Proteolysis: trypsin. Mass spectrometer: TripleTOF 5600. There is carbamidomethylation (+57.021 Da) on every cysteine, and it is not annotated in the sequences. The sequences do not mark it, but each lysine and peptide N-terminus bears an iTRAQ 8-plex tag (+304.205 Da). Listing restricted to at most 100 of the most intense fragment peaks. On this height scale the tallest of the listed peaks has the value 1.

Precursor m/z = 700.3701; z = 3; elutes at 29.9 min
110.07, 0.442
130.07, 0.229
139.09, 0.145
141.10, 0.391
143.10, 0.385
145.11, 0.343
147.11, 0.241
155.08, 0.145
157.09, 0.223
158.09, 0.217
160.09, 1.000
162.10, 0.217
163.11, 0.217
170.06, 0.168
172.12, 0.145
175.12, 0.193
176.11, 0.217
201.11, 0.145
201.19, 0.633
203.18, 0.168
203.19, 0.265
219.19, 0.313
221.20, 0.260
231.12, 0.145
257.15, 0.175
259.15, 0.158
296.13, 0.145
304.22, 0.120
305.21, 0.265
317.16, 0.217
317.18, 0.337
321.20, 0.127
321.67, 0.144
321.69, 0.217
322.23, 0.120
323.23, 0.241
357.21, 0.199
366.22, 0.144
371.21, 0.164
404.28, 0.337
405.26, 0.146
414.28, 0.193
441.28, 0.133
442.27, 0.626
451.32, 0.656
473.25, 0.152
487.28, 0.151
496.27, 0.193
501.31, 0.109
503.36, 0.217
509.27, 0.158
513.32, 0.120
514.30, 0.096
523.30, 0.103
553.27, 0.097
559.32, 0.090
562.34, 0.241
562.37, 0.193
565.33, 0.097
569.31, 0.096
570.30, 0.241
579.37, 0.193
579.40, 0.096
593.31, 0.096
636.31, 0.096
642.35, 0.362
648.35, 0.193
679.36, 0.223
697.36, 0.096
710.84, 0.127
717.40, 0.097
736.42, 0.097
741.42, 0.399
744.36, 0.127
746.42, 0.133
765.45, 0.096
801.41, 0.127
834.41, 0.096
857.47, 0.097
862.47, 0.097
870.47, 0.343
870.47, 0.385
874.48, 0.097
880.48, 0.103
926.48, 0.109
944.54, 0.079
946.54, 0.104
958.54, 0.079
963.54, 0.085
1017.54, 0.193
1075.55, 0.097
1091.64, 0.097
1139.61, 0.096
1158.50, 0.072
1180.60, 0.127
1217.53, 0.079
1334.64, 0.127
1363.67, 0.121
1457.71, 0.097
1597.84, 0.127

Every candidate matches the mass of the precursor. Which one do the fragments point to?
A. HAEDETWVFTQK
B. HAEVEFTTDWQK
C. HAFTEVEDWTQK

Answer: B
Ion matches (b and y): 5 for A, 13 for B and 4 for C.

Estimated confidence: secure
What each peak is: y1 = 451.32; y2 = 579.37; y3 = 765.45; y4 = 880.48; b1 = 442.27; b2^2+ = 257.15; b3 = 642.35; b3^2+ = 321.67; b4 = 741.42; b4^2+ = 371.21; b5 = 870.47; b6 = 1017.54; b6^2+ = 509.27; b9 = 1334.64; y2-NH3 = 562.34; y4-H2O = 862.47; a1 = 414.28; Imm-H = 110.07; tag ion = 305.21